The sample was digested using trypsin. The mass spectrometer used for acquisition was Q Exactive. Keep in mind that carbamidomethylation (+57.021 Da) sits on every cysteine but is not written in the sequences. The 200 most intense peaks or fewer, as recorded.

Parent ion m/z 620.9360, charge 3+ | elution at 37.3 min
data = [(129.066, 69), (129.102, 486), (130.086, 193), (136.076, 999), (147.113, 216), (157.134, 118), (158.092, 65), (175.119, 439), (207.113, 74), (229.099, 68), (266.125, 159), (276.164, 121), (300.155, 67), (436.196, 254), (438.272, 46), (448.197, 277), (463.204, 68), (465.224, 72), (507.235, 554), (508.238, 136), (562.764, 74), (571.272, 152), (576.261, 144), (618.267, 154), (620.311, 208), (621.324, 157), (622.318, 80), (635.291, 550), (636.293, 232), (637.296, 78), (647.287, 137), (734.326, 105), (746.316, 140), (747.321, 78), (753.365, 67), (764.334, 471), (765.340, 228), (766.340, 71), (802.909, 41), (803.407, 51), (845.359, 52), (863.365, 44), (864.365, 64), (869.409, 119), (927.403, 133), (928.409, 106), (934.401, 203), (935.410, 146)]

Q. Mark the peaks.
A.
- 175.119: y1 +R
- 276.164: y2 +T
- 436.196: y3 +C
- 507.235: y4 +A
- 635.291: y5 +Q
- 764.334: y6 +E
- 927.403: y7 +Y
- 448.197: b3 +FYH
- 576.261: b4 +Q
- 647.287: b5 +A
- 734.326: b6 +S
- 863.365: b7 +E
- 934.401: b8 +A
- 158.092: y1-NH3
- 618.267: y5-NH3
- 746.316: y6-H2O
- 845.359: b7-H2O
- 266.125: internal-HQ
- 136.076: imm. Y
- 508.238: y4 iso1
- 636.293: y5 iso1
- 637.296: y5 iso2
- 747.321: y6-H2O iso1
- 765.340: y6 iso1
- 766.340: y6 iso2
- 928.409: y7 iso1
- 935.410: b8 iso1

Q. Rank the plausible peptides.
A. FYHQASEAYEQACTR
Reliability: 99%
Close rivals: none found

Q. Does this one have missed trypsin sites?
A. No missed cleavages.

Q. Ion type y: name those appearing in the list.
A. y1, y2, y3, y4, y5, y6 and y7.

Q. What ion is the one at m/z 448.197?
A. Assignment for m/z 448.197: b3, i.e. the first 3 residues (FYH), charge 1+.

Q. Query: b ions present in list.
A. b3, b4, b5, b6, b7 and b8.